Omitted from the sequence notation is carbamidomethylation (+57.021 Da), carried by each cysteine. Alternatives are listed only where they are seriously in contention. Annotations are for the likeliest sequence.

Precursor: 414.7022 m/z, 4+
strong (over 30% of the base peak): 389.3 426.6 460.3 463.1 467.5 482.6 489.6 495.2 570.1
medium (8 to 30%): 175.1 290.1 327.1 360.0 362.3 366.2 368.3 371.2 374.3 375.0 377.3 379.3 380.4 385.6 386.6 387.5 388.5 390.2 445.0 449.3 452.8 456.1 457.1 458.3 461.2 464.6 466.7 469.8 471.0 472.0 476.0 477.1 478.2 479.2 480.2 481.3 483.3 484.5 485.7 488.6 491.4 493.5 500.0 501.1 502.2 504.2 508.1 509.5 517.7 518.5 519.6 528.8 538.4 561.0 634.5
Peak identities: 175.1 -> y1 +R | 290.1 -> y2 +D | 389.3 -> y3 +V | 570.1 -> b10++ | 634.5 -> b11++ +E | 561.0 -> y10++ or b10-H2O++ | 390.2 -> y3 iso1
Leading candidate: YKDESSKAQTEVDR [98%]
Chemical formula: C68H110N20O28
Bond coverage: 4 of 13
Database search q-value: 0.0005
Precursor neutral mass: 1654.780 Da

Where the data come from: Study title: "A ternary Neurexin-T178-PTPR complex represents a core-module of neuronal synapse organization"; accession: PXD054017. Species in the dataset: Mus musculus and Rattus norvegicus. Experimental condition: material: brain membrane fraction; genotype: NRX3 knockout; treatment: affinity purification with anti-NRX3; method: Orbitrap Elite, CID top10. Digestion protease: trypsin. The method of fragmentation was CID. Low-resolution MS/MS; allow 0.5 m/z on fragment masses.